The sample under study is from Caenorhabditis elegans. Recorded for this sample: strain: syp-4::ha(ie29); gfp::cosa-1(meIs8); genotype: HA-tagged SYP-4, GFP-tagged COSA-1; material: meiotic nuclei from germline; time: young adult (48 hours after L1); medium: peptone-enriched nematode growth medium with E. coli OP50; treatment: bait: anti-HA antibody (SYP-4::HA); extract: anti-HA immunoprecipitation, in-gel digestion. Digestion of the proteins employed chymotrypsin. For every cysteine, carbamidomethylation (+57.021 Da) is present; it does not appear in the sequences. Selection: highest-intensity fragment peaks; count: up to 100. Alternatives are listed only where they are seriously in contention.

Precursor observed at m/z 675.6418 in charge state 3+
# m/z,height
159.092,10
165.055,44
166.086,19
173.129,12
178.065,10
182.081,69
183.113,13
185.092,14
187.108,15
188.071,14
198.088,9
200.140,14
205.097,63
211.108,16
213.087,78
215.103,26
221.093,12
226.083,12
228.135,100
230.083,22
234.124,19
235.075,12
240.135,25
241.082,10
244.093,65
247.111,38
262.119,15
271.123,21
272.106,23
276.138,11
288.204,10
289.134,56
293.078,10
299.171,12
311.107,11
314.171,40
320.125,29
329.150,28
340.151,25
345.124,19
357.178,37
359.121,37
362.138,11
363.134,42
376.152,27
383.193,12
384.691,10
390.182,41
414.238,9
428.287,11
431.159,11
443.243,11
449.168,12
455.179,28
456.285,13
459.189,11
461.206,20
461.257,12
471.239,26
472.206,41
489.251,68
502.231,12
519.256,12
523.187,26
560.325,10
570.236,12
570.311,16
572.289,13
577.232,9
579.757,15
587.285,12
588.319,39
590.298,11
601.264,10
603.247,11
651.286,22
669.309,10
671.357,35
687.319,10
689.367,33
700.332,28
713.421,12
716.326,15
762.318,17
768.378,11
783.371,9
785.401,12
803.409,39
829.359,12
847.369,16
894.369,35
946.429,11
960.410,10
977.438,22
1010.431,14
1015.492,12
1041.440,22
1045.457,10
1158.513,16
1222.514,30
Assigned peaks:
182.081,y1
271.123,b2-H2O
272.106,b2-NH3
289.134,b2
329.150,y2
376.152,int. PDY
390.182,b3
414.238,int. VVTN
428.287,int. KTVV
461.257,a4
471.239,b4-H2O
489.251,b4
519.256,int. KENF
523.187,int. PDYM(+15.99)
560.325,a5
570.311,b5-H2O
588.319,b5
603.247,y9-NH3++
651.286,int. PDYM(+15.99)K
671.357,b6-H2O
689.367,b6
700.332,y5
783.371,y6-CH4SO
785.401,b7-H2O
803.409,b7
829.359,y6-H2O
847.369,y6
946.429,y7-CH4SO
1010.431,y7
1015.492,b9
1158.513,y9-CH4SO
1222.514,y9
Best match: CKTVVTNPDYM(+15.99)KENFY
Estimated confidence: 99%
Mods: oxidation on M11; Chemical formula: C89H133N21O29S2; Monoisotopic mass: 2023.9019 Da; Mass error: +0.8 ppm; Matched intensity: 36%; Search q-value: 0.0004; Protein: Phosphatidylinositol transfer protein N-terminal domain-containing protein (CELE_Y54F10AR.1, Q965T2); Location: 99-114; Taxon: Caenorhabditis elegans; Precursor neutral mass: 2023.904 Da; Order not shown by the fragments: C1-K2, P8-D9, K12-N14